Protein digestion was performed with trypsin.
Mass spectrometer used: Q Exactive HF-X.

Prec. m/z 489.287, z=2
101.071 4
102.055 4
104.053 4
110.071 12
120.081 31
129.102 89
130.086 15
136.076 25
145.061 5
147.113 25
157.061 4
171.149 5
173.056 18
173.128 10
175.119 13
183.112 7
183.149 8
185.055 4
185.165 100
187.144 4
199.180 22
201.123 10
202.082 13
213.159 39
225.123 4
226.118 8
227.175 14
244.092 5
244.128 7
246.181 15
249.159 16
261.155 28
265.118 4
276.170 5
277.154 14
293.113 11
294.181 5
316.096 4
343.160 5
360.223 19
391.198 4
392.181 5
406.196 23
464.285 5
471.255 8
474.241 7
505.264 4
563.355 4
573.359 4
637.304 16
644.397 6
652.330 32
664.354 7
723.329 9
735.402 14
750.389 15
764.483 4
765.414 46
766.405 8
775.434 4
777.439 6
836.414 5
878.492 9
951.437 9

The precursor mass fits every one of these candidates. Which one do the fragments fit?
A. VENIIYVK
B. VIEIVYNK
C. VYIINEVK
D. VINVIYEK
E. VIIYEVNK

Option E. Ion matches (b and y): 4 for A, 5 for B, 3 for C, 4 for D and 7 for E.

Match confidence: very high, 99%
Assigned peaks: 102.055 E immonium | 129.102 y1-H2O | 130.086 y1-NH3 | 136.076 Y immonium | 147.113 y1 | 185.165 a2 | 213.159 b2 | 244.128 y2-NH3 | 261.155 y2 | 343.160 internal EVN | 360.223 y3 | 392.181 internal YEV | 406.196 internal IYE | 471.255 y4-H2O | 505.264 internal IYEV | 652.330 y5 | 765.414 y6 | 878.492 y7